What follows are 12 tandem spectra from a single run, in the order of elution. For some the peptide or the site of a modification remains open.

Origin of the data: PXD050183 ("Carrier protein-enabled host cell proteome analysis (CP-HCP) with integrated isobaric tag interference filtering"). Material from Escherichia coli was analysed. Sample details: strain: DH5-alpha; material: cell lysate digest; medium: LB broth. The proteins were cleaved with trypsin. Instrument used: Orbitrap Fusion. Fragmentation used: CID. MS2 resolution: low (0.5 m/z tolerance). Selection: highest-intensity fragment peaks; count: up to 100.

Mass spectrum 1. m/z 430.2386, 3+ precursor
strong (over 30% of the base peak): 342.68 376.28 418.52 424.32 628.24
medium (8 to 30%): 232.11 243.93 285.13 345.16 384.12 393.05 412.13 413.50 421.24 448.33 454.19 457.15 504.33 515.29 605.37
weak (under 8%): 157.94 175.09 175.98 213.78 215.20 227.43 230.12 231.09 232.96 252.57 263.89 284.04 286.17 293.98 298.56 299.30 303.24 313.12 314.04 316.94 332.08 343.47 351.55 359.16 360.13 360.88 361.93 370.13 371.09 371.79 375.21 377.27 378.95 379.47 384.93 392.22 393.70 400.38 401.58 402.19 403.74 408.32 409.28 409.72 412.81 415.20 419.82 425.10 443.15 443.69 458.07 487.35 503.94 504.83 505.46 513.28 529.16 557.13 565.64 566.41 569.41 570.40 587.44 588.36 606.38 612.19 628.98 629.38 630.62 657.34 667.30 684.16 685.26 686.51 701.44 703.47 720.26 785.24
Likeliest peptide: [+229.1629]-SHDDTQK[+229.1629], probability 0.98
Ion assignments:
* 376.28 = y1
* 504.33 = y2
* 605.37 = y3
* 360.88 = y4(2+)
* 418.52 = y5(2+)
* 454.19 = b2
* 569.41 = b3
* 285.13 = b3(2+)
* 342.68 = b4(2+)
* 393.05 = b5(2+)
* 457.15 = b6(2+)
* 384.12 = b5-H2O(2+)
* 448.33 = b6-H2O(2+)
* 424.32 = p-H2O(3+)
* 377.27 = y1 iso1
* 570.40 = b3 iso1
* 606.38 = y3 iso1

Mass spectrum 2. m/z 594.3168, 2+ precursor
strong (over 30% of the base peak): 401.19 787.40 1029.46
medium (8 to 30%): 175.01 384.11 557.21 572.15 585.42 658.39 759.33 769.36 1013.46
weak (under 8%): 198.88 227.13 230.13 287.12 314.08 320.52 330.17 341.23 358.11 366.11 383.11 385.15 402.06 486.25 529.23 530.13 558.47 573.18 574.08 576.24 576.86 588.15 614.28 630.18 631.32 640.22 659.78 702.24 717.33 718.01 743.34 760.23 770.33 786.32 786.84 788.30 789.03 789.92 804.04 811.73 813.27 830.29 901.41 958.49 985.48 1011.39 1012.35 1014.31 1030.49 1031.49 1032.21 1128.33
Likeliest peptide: [+229.1629]-GAQATEPER, probability 0.99
Ion assignments:
* 175.01 = y1
* 401.19 = y3
* 631.32 = y5
* 702.24 = y6
* 830.29 = y7
* 901.41 = y8
* 358.11 = b2
* 486.25 = b3
* 557.21 = b4
* 658.39 = b5
* 787.40 = b6
* 1013.46 = b8
* 384.11 = y3-NH3
* 769.36 = b6-H2O
* 330.17 = a2
* 759.33 = a6
* 985.48 = a8
* 585.42 = p-H2O(2+)
* 385.15 = y3-NH3 iso1
* 402.06 = y3 iso1
* 788.30 = b6 iso1
* 1014.31 = b8 iso1

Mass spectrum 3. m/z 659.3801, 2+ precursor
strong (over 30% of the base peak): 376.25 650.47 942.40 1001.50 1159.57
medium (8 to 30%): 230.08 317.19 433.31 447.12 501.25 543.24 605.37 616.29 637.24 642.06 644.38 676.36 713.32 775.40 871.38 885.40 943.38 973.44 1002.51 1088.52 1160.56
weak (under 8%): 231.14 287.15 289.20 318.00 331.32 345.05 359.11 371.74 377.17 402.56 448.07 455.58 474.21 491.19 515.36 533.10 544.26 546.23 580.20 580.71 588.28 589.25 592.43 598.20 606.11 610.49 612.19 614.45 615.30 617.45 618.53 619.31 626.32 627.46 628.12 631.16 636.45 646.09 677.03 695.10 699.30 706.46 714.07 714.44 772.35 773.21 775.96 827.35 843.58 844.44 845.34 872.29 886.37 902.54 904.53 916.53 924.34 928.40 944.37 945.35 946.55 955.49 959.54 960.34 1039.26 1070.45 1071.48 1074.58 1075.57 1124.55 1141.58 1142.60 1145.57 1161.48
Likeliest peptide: [+229.1629]-SPEVANDK[+229.1629], probability 0.99
Ion assignments:
* 376.25 = y1
* 491.19 = y2
* 605.37 = y3
* 676.36 = y4
* 775.40 = y5
* 904.53 = y6
* 1001.50 = y7
* 501.25 = y7(2+)
* 317.19 = b1
* 543.24 = b3
* 713.32 = b5
* 827.35 = b6
* 942.40 = b7
* 588.28 = y3-NH3
* 289.20 = a1
* 515.36 = a3
* 650.47 = p-H2O(2+)
* 377.17 = y1 iso1
* 544.26 = b3 iso1
* 589.25 = y3-NH3 iso1
* 943.38 = b7 iso1
* 1002.51 = y7 iso1

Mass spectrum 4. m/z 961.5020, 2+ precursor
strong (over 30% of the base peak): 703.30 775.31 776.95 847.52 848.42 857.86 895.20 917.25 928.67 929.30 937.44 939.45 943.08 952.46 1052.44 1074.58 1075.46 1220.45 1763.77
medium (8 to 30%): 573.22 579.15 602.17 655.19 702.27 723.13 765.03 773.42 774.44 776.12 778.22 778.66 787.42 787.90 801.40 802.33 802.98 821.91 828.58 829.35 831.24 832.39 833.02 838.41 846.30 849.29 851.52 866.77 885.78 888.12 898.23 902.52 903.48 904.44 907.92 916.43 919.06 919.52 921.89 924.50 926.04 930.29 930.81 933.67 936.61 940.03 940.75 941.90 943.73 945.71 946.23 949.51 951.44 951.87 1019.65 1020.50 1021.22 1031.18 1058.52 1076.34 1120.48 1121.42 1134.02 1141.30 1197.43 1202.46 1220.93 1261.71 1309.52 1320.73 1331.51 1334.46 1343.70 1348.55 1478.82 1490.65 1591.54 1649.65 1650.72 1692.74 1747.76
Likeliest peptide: [+229.1629]-TLEEVTGDQ[+0.9840]MGVTGVR, probability 0.55
Ion assignments:
* 848.42 = y8
* 1220.45 = y12
* 573.22 = b3
* 702.27 = b4
* 801.40 = b5
* 902.52 = b6
* 1074.58 = b8
* 1334.46 = b10
* 1490.65 = b12
* 1747.76 = b15
* 1331.51 = y13-H2O
* 773.42 = a5
* 1591.54 = y15 or b13
* 952.46 = p-H2O(2+)
* 849.29 = y8 iso1

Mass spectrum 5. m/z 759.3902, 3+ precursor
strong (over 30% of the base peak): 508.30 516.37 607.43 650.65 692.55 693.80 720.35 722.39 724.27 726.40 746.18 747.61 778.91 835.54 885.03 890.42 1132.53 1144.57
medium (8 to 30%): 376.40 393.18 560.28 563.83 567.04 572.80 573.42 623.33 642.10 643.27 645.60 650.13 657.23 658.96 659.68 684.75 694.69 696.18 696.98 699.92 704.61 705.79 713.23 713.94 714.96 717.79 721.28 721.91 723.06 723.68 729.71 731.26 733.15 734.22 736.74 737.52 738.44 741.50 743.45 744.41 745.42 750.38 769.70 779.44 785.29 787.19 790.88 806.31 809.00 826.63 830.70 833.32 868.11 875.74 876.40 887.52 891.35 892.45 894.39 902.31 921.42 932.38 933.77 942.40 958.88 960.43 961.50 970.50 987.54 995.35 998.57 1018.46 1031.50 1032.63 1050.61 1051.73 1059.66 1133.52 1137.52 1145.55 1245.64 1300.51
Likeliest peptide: [+229.1629]-GGGTGTN[+0.9840]GQALNQGIIVDMSR, probability 0.75; or [+229.1629]-GGGTGTNGQ[+0.9840]ALNQGIIVDMSR, probability 0.10
Ion assignments (best match):
* 393.18 = y3
* 508.30 = y4
* 607.43 = y5
* 720.35 = y6
* 890.42 = y8
* 1018.46 = y9
* 1132.53 = y10
* 567.04 = y10(2+)
* 1245.64 = y11
* 623.33 = y11(2+)
* 658.96 = y12(2+)
* 723.06 = y13(2+)
* 809.00 = y15(2+)
* 960.43 = b9
* 1031.50 = b10
* 516.37 = b10(2+)
* 1144.57 = b11
* 572.80 = b11(2+)
* 693.80 = b13(2+)
* 722.39 = b14(2+)
* 778.91 = b15(2+)
* 835.54 = b16(2+)
* 885.03 = b17(2+)
* 1051.73 = b20(2+)
* 942.40 = b9-H2O or b18(2+)
* 721.28 = y6 iso1
* 891.35 = y8 iso1
* 961.50 = b9 iso1
* 1032.63 = b10 iso1
* 1133.52 = y10 iso1
* 1145.55 = b11 iso1

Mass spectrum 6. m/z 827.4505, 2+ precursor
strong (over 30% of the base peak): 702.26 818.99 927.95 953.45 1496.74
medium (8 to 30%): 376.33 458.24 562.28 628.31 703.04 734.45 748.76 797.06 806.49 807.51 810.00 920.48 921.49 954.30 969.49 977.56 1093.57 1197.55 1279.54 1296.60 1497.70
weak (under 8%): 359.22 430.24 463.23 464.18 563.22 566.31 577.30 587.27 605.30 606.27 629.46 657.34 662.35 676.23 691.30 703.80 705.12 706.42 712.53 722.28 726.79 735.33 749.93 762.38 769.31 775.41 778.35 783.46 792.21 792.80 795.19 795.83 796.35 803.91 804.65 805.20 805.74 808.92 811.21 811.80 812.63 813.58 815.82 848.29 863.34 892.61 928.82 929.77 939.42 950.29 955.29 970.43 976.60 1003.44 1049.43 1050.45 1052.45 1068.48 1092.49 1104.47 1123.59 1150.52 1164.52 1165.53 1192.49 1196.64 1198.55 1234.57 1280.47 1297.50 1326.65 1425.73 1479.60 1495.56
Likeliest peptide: [+229.1629]-EVFEGTAEWK[+229.1629], probability 0.90
Ion assignments:
* 376.33 = y1
* 562.28 = y2
* 691.30 = y3
* 762.38 = y4
* 920.48 = y6
* 1196.64 = y8
* 458.24 = b2
* 605.30 = b3
* 734.45 = b4
* 1092.49 = b8
* 587.27 = b3-H2O
* 430.24 = a2
* 577.30 = a3
* 706.42 = a4
* 563.22 = y2 iso1
* 735.33 = b4 iso1

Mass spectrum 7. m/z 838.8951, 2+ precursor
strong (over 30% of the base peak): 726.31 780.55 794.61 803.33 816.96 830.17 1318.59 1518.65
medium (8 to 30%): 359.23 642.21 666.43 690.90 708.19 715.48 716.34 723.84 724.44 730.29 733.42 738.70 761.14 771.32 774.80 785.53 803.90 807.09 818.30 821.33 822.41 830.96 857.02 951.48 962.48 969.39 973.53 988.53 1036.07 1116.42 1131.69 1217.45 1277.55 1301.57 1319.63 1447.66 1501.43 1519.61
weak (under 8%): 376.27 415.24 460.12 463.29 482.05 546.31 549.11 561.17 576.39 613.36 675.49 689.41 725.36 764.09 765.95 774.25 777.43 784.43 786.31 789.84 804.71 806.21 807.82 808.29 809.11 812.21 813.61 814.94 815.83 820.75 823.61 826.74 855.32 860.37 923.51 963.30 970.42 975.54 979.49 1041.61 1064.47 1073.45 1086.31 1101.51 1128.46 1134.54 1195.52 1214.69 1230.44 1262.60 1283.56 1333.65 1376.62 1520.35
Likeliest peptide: not identified

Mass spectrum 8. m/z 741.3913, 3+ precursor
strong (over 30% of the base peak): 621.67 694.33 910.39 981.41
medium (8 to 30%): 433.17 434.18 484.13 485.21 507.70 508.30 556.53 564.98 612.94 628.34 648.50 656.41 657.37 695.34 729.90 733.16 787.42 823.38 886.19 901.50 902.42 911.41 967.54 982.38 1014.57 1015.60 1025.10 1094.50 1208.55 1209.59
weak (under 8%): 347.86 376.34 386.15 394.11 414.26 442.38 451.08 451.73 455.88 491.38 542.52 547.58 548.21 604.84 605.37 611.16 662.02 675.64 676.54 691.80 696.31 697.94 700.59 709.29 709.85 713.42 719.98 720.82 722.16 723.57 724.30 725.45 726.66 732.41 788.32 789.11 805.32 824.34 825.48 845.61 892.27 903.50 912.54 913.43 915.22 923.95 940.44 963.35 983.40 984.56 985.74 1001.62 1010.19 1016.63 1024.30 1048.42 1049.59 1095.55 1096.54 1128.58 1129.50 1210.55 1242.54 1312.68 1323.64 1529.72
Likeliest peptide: [+229.1629]-ALAGNMNINLASEPIGHDR, probability 0.99
Ion assignments:
* 484.13 = y4
* 694.33 = y6
* 823.38 = y7
* 910.39 = y8
* 981.41 = y9
* 491.38 = y9(2+)
* 1094.50 = y10
* 1208.55 = y11
* 604.84 = y11(2+)
* 414.26 = b2
* 656.41 = b5
* 787.42 = b6
* 901.50 = b7
* 1014.57 = b8
* 1128.58 = b9
* 564.98 = b9(2+)
* 621.67 = b10(2+)
* 1312.68 = b11
* 805.32 = y7-H2O
* 628.34 = a5
* 695.34 = y6 iso1
* 788.32 = b6 iso1
* 902.42 = b7 iso1
* 911.41 = y8 iso1
* 982.38 = y9 iso1
* 1015.60 = b8 iso1
* 1095.55 = y10 iso1

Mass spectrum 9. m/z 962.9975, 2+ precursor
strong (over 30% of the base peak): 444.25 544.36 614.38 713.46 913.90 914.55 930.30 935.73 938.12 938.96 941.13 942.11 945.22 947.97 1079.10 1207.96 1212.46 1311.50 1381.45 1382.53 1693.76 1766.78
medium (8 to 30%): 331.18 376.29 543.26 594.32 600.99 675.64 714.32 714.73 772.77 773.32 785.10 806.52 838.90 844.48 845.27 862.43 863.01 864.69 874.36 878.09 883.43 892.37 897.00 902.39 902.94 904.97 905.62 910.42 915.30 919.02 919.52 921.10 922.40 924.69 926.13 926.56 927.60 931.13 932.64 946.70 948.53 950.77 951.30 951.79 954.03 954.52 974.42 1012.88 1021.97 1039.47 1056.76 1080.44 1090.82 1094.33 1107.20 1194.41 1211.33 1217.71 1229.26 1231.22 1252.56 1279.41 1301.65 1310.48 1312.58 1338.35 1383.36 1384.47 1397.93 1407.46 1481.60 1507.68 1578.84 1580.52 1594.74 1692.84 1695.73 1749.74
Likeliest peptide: [+229.1629]-TLVAVMENYQQ[+0.9840]ADGR, probability 0.55; or [+229.1629]-TLVAVMENYQ[+0.9840]QADGR, probability 0.20; or [+229.1629]-TLVAVMEN[+0.9840]YQQADGR, probability 0.10
Ion assignments (best match):
* 1212.46 = y10
* 1311.50 = y11
* 1382.53 = y12
* 1481.60 = y13
* 1594.74 = y14
* 331.18 = b1
* 444.25 = b2
* 543.26 = b3
* 614.38 = b4
* 713.46 = b5
* 844.48 = b6
* 1507.68 = b11
* 1578.84 = b12
* 1693.76 = b13
* 1194.41 = y10-H2O
* 954.03 = p-H2O(2+)
* 714.32 = b5 iso1
* 1312.58 = y11 iso1
* 1383.36 = y12 iso1

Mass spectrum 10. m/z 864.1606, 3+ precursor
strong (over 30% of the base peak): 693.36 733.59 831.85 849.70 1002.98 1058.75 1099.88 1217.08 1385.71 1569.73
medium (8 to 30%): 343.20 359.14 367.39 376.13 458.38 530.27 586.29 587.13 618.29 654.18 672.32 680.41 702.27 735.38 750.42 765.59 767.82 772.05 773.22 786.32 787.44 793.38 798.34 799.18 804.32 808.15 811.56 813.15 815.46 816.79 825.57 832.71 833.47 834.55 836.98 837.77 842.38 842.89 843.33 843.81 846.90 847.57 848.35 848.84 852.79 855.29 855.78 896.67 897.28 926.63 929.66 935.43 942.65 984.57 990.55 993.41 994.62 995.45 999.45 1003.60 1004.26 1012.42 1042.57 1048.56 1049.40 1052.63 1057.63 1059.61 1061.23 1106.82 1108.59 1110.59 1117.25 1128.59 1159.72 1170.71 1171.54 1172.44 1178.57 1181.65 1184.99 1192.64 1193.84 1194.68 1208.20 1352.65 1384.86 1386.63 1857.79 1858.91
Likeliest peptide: [+229.1629]-EVQPDQMIN[+0.9840]ISGSLDK[+229.1629]K[+229.1629], probability 0.35; or [+229.1629]-EVQPDQMINISGSLDK[+229.1629]K[+229.1629] as its M+1 isotope, probability 0.10
Ion assignments (best match):
* 733.59 = y2
* 367.39 = y2(2+)
* 1048.56 = y5
* 1192.64 = y7
* 767.82 = y10(2+)
* 897.28 = y12(2+)
* 1002.98 = y14(2+)
* 359.14 = b1
* 458.38 = b2
* 798.34 = b5
* 926.63 = b6
* 1057.63 = b7
* 1170.71 = b8
* 772.05 = b12(2+)
* 815.46 = b13(2+)
* 1857.79 = b15
* 929.66 = b15(2+)
* 586.29 = b3 or b8(2+)
* 1049.40 = y5 iso1
* 1193.84 = y7 iso1
* 1858.91 = b15 iso1

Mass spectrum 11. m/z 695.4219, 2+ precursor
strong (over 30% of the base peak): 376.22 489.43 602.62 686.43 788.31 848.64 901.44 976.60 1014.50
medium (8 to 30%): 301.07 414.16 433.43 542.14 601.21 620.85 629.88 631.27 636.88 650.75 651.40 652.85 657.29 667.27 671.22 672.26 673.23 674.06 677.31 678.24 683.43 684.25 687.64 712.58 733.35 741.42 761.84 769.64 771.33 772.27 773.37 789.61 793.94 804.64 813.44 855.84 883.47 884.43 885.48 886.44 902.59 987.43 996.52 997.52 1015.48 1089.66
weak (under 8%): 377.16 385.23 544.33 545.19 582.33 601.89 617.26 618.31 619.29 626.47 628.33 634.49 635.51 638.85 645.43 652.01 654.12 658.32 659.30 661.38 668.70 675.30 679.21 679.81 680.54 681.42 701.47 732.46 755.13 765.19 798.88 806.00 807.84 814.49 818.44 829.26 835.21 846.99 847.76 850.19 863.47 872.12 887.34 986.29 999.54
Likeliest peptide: DGQIQFVLLK[+229.1629], probability 0.99
Ion assignments:
* 376.22 = y1
* 489.43 = y2
* 701.47 = y4
* 848.64 = y5
* 976.60 = y6
* 1089.66 = y7
* 301.07 = b3
* 414.16 = b4
* 542.14 = b5
* 788.31 = b7
* 901.44 = b8
* 1014.50 = b9
* 683.43 = y4-H2O
* 671.22 = b6-H2O
* 672.26 = b6-NH3
* 771.33 = b7-NH3
* 883.47 = b8-H2O
* 884.43 = b8-NH3
* 996.52 = b9-H2O
* 686.43 = p-H2O(2+)
* 377.16 = y1 iso1
* 673.23 = b6-NH3 iso1
* 902.59 = b8 iso1
* 1015.48 = b9 iso1

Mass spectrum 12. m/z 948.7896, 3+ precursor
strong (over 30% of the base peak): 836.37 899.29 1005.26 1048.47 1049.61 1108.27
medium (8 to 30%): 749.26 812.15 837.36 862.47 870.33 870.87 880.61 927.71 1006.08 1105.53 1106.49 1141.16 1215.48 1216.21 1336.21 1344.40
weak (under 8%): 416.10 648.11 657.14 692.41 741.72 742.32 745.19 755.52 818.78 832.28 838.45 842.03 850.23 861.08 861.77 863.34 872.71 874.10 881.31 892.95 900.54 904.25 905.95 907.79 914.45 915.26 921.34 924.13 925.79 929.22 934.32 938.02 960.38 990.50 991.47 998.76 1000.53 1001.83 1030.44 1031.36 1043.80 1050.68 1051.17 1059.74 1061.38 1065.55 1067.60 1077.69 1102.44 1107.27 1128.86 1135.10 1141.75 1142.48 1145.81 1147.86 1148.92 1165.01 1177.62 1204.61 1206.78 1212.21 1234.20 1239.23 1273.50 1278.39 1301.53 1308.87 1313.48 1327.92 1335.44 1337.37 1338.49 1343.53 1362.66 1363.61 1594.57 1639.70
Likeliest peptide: [+229.1629]-ADFWIQDQEYRDPDTGQLFDR, probability 0.99
Ion assignments:
* 836.37 = y7
* 1048.47 = y9
* 870.87 = y14(2+)
* 927.71 = y15(2+)
* 749.26 = b4
* 862.47 = b5
* 990.50 = b6
* 1105.53 = b7
* 1362.66 = b9
* 899.29 = b12(2+)
* 1005.26 = b14(2+)
* 1204.61 = b18(2+)
* 1030.44 = y9-H2O
* 1215.48 = y19(2+) or b8-H2O
* 837.36 = y7 iso1
* 863.34 = b5 iso1
* 991.47 = b6 iso1
* 1049.61 = y9 iso1
* 1106.49 = b7 iso1